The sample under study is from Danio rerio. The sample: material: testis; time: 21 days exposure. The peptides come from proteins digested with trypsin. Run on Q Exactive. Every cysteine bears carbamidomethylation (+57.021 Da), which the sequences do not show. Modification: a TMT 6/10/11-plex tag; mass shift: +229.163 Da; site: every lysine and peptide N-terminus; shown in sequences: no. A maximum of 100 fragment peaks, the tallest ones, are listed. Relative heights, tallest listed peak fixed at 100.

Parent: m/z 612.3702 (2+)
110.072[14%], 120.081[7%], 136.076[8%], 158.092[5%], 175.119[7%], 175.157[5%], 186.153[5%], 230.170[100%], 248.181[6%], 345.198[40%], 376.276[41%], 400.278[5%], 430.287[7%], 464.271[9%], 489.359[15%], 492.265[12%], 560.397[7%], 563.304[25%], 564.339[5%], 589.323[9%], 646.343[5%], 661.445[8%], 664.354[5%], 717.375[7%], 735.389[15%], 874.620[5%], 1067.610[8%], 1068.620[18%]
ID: DFATALK
Reliability: 0.99
Modified residues: only the fixed ones | Elemental formula: C51[13C]8H96N10[15N]2O15 | Calculated monoisotopic mass: 1222.7327 Da | Cleavages seen: 6 of 6 | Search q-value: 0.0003 | From protein: Stress-induced-phosphoprotein 1 (stip1, Q5RKM3) | Neutral mass: 1222.726 Da
Peak assignments: 120.081: immonium F, 230.170: intact tag, 345.198: b1, 376.276: y1, 464.271: a2, 489.359: y2, 492.265: b2, 560.397: y3, 563.304: b3, 646.343: b4-H2O, 661.445: y4, 664.354: b4, 717.375: b5-H2O, 735.389: b5